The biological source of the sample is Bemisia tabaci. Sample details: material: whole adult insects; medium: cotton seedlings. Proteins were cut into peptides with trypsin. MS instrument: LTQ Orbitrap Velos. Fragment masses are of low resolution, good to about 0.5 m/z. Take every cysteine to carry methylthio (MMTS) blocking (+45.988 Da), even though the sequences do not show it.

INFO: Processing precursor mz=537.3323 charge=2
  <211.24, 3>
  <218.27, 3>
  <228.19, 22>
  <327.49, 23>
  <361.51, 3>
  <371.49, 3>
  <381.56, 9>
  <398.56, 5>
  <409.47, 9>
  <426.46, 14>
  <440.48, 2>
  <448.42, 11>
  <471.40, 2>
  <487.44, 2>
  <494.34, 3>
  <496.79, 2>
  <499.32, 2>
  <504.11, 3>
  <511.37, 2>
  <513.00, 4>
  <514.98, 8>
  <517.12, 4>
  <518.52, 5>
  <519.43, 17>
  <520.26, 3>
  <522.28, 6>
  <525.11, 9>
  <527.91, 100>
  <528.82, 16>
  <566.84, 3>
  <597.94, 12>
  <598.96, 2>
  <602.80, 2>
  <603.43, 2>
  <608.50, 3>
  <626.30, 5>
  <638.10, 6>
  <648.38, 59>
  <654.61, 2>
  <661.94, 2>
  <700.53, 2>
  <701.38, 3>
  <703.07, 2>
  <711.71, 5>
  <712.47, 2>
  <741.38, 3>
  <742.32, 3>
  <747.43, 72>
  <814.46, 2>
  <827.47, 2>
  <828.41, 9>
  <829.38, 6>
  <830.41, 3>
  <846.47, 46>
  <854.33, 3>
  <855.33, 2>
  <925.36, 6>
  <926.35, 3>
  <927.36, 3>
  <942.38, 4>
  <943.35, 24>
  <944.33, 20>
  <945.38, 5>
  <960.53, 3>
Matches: {"LNVVLSSTLK": "almost certain, 99%"}
Elemental formula: C48H88N12O15
Monoisotopic mass: 1072.6492 Da
Backbone bonds with an ion: 6 of 9
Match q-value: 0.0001
Organism: Bemisia tabaci
Precursor neutral mass: 1072.650 Da
Order not shown by the fragments: L5-S6, S7-T8, L9-K10
Annotation: 448.42 is y_4 | 648.38 is y_6 | 747.43 is y_7 | 846.47 is y_8 | 960.53 is y_9 | 228.19 is b_2 | 327.49 is b_3 | 426.46 is b_4 | 626.30 is b_6 | 814.46 is b_8 | 828.41 is y_8-H2O | 211.24 is b_2-NH3 | 409.47 is b_4-NH3 | 522.28 is b_5-NH3 | 608.50 is b_6-H2O | 527.91 is prec-H2O++ | 829.38 is y_8-H2O isotope